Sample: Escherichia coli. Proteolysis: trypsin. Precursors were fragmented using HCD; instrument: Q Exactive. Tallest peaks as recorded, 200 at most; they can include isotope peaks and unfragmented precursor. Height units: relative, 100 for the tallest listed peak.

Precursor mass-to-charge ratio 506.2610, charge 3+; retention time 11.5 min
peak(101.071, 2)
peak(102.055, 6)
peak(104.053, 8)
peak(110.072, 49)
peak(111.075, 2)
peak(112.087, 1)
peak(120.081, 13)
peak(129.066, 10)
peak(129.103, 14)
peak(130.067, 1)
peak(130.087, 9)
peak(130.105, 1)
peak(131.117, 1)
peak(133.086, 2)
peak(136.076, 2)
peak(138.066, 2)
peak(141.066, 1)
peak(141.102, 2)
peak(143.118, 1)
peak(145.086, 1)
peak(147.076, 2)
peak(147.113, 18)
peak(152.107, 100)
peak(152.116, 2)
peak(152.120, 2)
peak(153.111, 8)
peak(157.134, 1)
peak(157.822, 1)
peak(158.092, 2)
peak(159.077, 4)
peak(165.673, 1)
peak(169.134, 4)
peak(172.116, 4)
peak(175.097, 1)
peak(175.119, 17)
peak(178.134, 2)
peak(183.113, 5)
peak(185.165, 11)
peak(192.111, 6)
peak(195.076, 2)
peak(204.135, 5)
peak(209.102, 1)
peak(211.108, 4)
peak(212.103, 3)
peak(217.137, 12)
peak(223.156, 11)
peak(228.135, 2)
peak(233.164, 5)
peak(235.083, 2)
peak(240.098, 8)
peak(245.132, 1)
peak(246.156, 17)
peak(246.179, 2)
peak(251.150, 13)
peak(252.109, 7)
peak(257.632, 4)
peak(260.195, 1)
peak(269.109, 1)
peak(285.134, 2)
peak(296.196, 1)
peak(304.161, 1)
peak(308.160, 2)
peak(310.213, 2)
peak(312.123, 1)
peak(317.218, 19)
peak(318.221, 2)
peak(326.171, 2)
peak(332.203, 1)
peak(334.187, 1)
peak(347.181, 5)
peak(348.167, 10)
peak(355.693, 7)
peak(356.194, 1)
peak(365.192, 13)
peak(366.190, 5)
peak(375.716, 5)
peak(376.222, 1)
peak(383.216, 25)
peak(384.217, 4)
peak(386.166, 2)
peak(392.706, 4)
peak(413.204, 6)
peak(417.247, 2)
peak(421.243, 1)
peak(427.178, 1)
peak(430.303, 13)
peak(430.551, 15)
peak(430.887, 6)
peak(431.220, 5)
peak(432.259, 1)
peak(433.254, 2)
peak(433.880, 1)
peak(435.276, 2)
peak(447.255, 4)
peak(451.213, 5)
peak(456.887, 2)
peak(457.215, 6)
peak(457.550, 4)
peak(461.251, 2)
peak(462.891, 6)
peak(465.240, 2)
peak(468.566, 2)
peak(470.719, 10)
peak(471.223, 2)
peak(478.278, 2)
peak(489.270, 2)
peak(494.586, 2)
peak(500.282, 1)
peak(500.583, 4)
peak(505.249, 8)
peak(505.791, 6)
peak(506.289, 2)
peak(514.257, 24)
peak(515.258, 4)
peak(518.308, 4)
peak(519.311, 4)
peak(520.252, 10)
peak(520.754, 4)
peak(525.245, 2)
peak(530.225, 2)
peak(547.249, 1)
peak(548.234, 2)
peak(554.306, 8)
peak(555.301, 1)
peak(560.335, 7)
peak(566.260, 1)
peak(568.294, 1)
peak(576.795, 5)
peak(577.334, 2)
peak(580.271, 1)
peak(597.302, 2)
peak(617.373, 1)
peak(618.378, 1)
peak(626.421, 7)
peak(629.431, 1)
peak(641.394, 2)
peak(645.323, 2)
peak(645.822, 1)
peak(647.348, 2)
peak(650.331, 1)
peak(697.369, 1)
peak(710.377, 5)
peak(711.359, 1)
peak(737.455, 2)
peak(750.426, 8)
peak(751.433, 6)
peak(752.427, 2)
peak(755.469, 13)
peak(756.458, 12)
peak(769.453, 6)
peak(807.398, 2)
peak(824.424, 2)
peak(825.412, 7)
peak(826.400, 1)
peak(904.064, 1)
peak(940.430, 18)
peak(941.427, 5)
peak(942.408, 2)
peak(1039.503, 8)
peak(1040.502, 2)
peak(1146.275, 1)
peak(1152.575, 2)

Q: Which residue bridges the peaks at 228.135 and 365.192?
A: Subtraction gives 137.057, which matches the residue mass of histidine (H) (137.059).

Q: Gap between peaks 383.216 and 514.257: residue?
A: Observed difference: 131.041. Matching residue: methionine (M). Residue mass: 131.040.

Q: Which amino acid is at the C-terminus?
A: The residue is arginine (R).

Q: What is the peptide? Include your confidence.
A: LNHLVDDK[Crotonyl]MHAR - 99%

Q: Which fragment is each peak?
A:
* 104.053 = imm(M)
* 110.072 = imm(H)
* 111.075 = imm(H) M+1
* 112.087 = imm(R-NH3)
* 158.092 = y1-NH3
* 175.119 = y1
* 192.111 = y3^2
* 211.108 = b2-NH3
* 228.135 = b2
* 246.156 = y2
* 257.632 = y4^2
* 347.181 = b3-H2O
* 348.167 = b3-NH3
* 355.693 = y5^2
* 356.194 = y5^2 M+1
* 365.192 = b3
* 366.190 = y3-NH3
* 383.216 = y3
* 384.217 = y3 M+1
* 413.204 = y6^2
* 430.551 = y10^3
* 430.887 = y10^3 M+1
* 431.220 = y10^3 M+2
* 461.251 = b4-NH3
* 468.566 = y11^3
* 470.719 = y7^2
* 471.223 = y7^2 M+1
* 478.278 = b4
* 500.583 = precursor-NH3^3
* 514.257 = y4
* 515.258 = y4 M+1
* 520.252 = y8^2
* 520.754 = y8^2 M+1
* 576.795 = y9^2
* 645.323 = y10^2
* 645.822 = y10^2 M+1
* 710.377 = y5
* 807.398 = b7
* 825.412 = y6
* 940.430 = y7
* 941.427 = y7 M+1
* 1039.503 = y8
* 1040.502 = y8 M+1
* 1152.575 = y9